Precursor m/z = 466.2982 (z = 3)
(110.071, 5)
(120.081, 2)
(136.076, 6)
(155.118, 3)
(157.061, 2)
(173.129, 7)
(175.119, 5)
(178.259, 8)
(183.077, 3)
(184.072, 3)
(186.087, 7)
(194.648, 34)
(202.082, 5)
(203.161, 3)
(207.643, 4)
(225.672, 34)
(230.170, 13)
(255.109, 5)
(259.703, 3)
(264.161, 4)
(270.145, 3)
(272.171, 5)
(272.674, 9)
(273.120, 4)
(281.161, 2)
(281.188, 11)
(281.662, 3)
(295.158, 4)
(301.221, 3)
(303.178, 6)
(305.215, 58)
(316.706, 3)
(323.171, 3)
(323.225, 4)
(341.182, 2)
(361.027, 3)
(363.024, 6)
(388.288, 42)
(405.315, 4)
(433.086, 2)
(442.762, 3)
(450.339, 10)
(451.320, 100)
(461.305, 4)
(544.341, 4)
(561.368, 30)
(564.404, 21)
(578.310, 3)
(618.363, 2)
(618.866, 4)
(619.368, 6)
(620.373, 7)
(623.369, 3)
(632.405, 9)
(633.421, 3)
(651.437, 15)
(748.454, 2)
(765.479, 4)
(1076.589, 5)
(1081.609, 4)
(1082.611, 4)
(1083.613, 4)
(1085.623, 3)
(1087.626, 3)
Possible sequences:
1. K(tmtpro)QANSIK(tmtpro): 45%
2. (tmtpro)-KQANSIK(tmtpro): 15%
3. other: 40%
Precursor neutral mass: 1395.873 Da
Annotated peaks (first sequence):
(110.071, 5) (unassigned)
(120.081, 2) (unassigned)
(136.076, 6) (unassigned)
(155.118, 3) (unassigned)
(157.061, 2) (unassigned)
(173.129, 7) (unassigned)
(175.119, 5) (unassigned)
(178.259, 8) (unassigned)
(183.077, 3) (unassigned)
(184.072, 3) (unassigned)
(186.087, 7) (unassigned)
(194.648, 34) (unassigned)
(202.082, 5) (unassigned)
(203.161, 3) (unassigned)
(207.643, 4) (unassigned)
(225.672, 34) (unassigned)
(230.170, 13) (unassigned)
(255.109, 5) (internal-ANS-H2O)
(259.703, 3) (unassigned)
(264.161, 4) (unassigned)
(270.145, 3) (unassigned)
(272.171, 5) (unassigned)
(272.674, 9) (b2-NH3(2+))
(273.120, 4) (internal-ANS)
(281.161, 2) (unassigned)
(281.188, 11) (b2(2+))
(281.662, 3) (unassigned)
(295.158, 4) (unassigned)
(301.221, 3) (unassigned)
(303.178, 6) (unassigned)
(305.215, 58) (cleaved tag)
(316.706, 3) (b3(2+))
(323.171, 3) (unassigned)
(323.225, 4) (unassigned)
(341.182, 2) (unassigned)
(361.027, 3) (unassigned)
(363.024, 6) (unassigned)
(388.288, 42) (unassigned)
(405.315, 4) (a1)
(433.086, 2) (unassigned)
(442.762, 3) (unassigned)
(450.339, 10) (unassigned)
(451.320, 100) (y1)
(461.305, 4) (unassigned)
(544.341, 4) (b2-NH3)
(561.368, 30) (b2)
(564.404, 21) (y2)
(578.310, 3) (unassigned)
(618.363, 2) (unassigned)
(618.866, 4) (unassigned)
(619.368, 6) (unassigned)
(620.373, 7) (unassigned)
(623.369, 3) (unassigned)
(632.405, 9) (b3)
(633.421, 3) (y3-H2O)
(651.437, 15) (y3)
(748.454, 2) (y4-NH3)
(765.479, 4) (y4)
(1076.589, 5) (unassigned)
(1081.609, 4) (unassigned)
(1082.611, 4) (unassigned)
(1083.613, 4) (unassigned)
(1085.623, 3) (unassigned)
(1087.626, 3) (unassigned)

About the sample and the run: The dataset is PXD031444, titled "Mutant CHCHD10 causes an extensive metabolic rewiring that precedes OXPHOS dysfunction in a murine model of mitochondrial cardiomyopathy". Sample species: Mus musculus. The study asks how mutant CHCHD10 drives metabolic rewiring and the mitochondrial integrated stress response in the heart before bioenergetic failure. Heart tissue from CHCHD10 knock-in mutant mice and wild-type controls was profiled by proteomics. Experimental condition: material: heart. enzyme=trypsin. MS/MS on Orbitrap Fusion Lumos, fragmentation by HCD.